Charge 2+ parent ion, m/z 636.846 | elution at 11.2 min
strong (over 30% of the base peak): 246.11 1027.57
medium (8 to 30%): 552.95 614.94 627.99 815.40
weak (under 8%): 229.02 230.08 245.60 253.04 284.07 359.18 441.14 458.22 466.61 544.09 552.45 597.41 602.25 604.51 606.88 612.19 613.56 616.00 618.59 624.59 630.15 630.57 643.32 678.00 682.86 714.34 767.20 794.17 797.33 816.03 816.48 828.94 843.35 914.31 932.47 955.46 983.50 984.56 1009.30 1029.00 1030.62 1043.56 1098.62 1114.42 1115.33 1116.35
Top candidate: [TMT6plex]-EANVATPDAR, probability 99%
Molecular formula: C50[13C]4H90N15[15N]O19
Calculated monoisotopic mass: 1271.6673 Da
Share of listed intensity explained: 64%
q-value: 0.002
Protein's organism: Escherichia coli
Precursor neutral mass: 1271.677 Da
Ion assignments: y_2 = 246.11, y_4 = 458.22, y_8 = 843.35, y_9 = 914.31, b_1 = 359.18, b_4 = 643.32, b_5 = 714.34, b_6 = 815.40, b_8 = 1027.57, b_9 = 1098.62, y_4-NH3 = 441.14, b_6-H2O = 797.33, precursor-H2O++ = 627.99

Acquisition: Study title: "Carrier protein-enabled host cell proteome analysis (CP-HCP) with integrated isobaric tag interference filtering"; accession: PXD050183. In terms of species, the sample is from Escherichia coli. Recorded for this sample: strain: DH5-alpha; material: cell lysate digest; medium: LB broth. Digestion protease: trypsin. The fragmentation method was CID, and the measurements were made on Orbitrap Fusion. Fragments were measured at unit resolution, so match them within 0.5 m/z.